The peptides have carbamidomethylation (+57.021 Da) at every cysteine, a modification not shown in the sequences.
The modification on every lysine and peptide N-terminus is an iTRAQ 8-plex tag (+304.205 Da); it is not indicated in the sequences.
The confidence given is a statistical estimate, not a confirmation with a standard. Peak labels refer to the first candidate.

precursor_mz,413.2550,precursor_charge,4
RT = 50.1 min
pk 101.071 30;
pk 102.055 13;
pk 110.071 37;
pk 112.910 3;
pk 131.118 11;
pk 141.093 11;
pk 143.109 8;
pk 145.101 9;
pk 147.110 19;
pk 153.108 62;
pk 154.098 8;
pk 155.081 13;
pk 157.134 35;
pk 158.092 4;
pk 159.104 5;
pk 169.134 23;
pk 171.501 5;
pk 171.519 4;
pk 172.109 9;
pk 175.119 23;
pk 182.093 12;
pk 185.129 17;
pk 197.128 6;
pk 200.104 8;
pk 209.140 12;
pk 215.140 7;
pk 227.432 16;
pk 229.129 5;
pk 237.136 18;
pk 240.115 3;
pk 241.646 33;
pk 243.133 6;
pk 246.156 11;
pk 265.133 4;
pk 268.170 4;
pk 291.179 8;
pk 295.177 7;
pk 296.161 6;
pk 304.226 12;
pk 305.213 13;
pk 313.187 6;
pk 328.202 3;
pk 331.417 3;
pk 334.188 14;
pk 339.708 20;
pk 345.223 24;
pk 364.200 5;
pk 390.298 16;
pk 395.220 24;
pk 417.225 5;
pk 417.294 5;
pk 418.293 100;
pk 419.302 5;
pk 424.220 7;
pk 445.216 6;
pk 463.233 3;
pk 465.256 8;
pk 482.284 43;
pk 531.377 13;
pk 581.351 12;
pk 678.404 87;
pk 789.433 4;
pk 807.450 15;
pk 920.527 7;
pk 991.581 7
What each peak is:
b1: 418.293
y6: 678.404
y4: 482.284
immonium H: 110.071
internal AL-CO: 157.134
y4^2: 241.646
immonium Q: 101.071
y3: 345.223
y7-H2O^2: 395.220
y1: 175.119
internal PV-CO: 169.134
y6^2: 339.708
internal VH: 237.136
internal AL: 185.129
a1: 390.298
y7: 807.450
internal PVH: 334.188
immonium E: 102.055
b2: 531.377
tag ion: 305.213
internal VH-CO: 209.140
y5: 581.351
y2: 246.156
internal QA-CO: 172.109
internal QA: 200.104
y5^2: 291.179
y4-NH3: 465.256
y8: 920.527
y9: 991.581
internal LE-CO: 215.140
internal PV: 197.128
internal LQA: 313.187
internal LE: 243.133
y2-NH3: 229.129
y7-H2O: 789.433
y1-NH3: 158.092
internal EPVH: 463.233
y3-NH3: 328.202
ID: LLQALEPVHVAR, probability 0.99
Modifications: only the fixed ones; Monoisotopic mass: 1648.9931 Da; Matched intensity: 74%; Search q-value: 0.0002; Taxon: Capra hircus; Neutral mass: 1648.991 Da; Residues whose order the peaks leave open: none

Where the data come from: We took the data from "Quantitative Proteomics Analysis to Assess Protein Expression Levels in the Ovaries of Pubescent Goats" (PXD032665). Organism of origin: Capra hircus. Proteins were digested with trypsin. Acquired on Q Exactive HF.